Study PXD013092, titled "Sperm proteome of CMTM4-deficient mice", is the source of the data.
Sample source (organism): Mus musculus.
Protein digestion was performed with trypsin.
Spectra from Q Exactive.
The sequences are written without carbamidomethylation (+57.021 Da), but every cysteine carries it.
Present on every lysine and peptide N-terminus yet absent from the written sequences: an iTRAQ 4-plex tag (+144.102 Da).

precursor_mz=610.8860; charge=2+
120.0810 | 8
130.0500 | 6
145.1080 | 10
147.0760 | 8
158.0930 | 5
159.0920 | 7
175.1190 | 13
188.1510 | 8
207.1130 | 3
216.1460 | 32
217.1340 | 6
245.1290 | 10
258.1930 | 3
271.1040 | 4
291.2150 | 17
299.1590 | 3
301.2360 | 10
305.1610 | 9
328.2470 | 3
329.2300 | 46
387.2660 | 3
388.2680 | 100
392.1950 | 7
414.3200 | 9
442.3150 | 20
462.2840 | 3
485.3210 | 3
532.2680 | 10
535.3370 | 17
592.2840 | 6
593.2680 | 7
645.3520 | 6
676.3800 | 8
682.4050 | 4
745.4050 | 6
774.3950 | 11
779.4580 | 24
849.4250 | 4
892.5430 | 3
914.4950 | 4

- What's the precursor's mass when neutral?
  Using (m/z − 1.00728) × 2, the mass is 1219.757 Da.

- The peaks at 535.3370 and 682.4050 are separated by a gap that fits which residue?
  Gap 147.0680: phenylalanine (F), residue mass 147.0684.

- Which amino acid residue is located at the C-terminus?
  Lysine, symbol K.

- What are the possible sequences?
  AILPFFPK
ID confidence: confident, 99%

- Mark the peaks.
  Imm-F 120.08
whole tag 145.11
a1 188.15
b1 216.15
int. PF-CO 217.13
int. PF 245.13
y1 291.22
a2 301.24
b2 329.23
y2 388.27
int. PFF 392.20
a3 414.32
b3 442.32
y3 535.34
y4 682.41
y5 779.46
y6 892.54

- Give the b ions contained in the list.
  b1, b2 and b3.